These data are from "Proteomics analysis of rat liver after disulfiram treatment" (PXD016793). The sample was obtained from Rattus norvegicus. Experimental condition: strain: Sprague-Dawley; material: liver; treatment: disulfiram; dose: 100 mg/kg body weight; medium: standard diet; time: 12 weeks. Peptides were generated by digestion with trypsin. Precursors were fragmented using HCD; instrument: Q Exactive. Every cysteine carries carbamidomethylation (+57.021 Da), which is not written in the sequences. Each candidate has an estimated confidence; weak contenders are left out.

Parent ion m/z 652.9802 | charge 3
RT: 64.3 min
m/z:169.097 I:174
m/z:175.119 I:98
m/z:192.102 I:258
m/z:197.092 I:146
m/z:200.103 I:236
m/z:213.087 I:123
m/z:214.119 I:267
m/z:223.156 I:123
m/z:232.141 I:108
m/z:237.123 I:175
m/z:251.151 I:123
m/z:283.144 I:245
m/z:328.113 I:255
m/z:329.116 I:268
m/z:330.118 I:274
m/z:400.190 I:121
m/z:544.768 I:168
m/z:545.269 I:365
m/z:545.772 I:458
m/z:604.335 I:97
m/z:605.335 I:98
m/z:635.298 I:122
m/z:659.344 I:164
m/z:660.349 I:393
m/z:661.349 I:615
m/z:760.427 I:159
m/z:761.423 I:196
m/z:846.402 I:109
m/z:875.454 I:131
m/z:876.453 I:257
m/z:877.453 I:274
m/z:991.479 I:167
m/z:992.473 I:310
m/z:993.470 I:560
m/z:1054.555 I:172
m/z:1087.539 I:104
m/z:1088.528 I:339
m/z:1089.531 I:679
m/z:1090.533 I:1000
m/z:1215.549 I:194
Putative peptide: YTPEKDILESCTNATSK, possible
Neutral mass: 1955.919 Da
Peak annotations: b9 = 1089.531, b9^2 = 545.269, a2 = 237.123, b9^2 iso1 = 545.772